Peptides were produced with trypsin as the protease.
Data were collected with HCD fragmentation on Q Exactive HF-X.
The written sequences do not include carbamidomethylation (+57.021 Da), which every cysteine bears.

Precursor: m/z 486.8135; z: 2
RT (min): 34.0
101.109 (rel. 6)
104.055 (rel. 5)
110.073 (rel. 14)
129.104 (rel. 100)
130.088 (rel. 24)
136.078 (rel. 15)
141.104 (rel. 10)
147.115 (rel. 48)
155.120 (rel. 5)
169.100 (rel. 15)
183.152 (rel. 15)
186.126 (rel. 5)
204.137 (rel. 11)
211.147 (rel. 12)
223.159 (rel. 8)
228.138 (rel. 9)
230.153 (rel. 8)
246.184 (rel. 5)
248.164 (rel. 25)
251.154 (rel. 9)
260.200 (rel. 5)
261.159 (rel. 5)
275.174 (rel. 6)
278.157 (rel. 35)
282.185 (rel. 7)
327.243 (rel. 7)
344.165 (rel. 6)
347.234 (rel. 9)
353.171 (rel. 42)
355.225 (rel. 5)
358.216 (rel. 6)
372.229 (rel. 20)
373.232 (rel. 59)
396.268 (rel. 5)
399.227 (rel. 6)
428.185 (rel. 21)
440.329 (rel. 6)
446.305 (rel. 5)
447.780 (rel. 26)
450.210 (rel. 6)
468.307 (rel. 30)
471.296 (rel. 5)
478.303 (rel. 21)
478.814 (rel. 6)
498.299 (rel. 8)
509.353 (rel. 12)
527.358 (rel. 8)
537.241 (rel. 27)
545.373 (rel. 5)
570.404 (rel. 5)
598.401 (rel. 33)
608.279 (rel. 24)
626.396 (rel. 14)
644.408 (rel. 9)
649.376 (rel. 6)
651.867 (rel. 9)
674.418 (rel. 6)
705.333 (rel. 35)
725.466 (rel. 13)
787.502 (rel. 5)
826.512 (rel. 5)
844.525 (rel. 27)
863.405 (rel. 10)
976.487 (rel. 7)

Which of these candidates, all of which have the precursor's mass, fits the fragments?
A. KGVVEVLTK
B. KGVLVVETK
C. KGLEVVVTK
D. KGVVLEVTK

C
b and y ions with a match: 7 for A, 7 for B, 12 for C and 9 for D.

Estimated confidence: very strong, 99%
Peak labels:
129.104	y(1)-H2O
147.115	y(1)
598.401	a(6)
844.525	y(8)
248.164	y(2)
130.088	y(1)-NH3
478.303	parent-NH3(2+)
169.100	b(2)-NH3
626.396	b(6)
725.466	b(7)
347.234	y(3)
527.358	y(5)-H2O
230.153	y(2)-H2O
282.185	b(3)-NH3
399.227	GLEV internal
101.109	a(1)
674.418	y(6)
826.512	b(8)
186.126	b(2)
545.373	y(5)
446.305	y(4)
787.502	y(7)